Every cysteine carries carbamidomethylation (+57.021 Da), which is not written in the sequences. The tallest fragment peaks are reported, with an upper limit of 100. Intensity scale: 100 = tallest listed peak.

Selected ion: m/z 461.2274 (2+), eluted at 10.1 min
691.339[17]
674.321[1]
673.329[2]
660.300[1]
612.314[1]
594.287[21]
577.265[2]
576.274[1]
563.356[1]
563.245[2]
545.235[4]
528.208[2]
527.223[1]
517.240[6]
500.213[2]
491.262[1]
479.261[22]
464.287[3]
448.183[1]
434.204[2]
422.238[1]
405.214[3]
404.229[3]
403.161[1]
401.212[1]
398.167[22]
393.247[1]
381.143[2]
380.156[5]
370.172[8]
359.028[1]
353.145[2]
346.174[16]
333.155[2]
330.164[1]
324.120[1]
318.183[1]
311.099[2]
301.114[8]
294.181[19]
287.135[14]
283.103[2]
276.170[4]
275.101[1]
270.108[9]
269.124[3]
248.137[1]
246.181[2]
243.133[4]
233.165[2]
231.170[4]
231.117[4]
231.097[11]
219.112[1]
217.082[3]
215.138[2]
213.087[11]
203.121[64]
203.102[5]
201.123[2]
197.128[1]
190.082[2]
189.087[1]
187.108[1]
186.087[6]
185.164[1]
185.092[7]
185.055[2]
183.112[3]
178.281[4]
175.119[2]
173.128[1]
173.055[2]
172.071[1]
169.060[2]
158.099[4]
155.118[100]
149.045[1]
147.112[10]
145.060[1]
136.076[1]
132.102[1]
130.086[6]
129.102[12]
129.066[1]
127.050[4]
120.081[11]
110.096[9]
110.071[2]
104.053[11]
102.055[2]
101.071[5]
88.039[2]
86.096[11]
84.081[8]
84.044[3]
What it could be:
  VMPDGQFK	very strong, 99%
Calculated mass: 920.4426 Da
Backbone bonds with an ion: 6 of 7
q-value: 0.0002
From protein: Peroxiredoxin-1 (PRDX1, Q06830)
Location: 20-27
Measured neutral mass: 920.440 Da
Order not shown by the fragments: V1-M2
Annotation: 203.121 a2; 479.261 y4; 398.167 PDGQ internal; 594.287 y5; 294.181 y2; 691.339 y6; 346.174 y6^2; 129.102 y1-18; 104.053 imm M; 120.081 imm F; 147.112 y1; 270.108 PDG internal; 84.081 imm K-17; 301.114 DGQ internal; 130.086 y1-17; 101.071 imm Q; 545.235 PDGQF internal; 231.117 b2; 276.170 y2-18; 405.214 y3-17; 84.044 imm Q-17; 404.229 y3-18; 500.213 b5; 673.329 y6-18; 577.265 y5-17; 333.155 GQF internal; 88.039 imm D; 422.238 y3; 448.183 DGQF internal; 576.274 y5-18

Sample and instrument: Source species: Homo sapiens. Conditioned media from leader and follower cultures; label-free LC-MS/MS proteomics on Orbitrap Fusion Lumos, searched against human UniProtKB/Swiss-Prot. Sample details: material: conditioned medium; strain: leader subpopulation. Proteins were subjected to digestion with trypsin. Acquisition: HCD on Thermo Orbitrap Fusion Lumos Tribrid.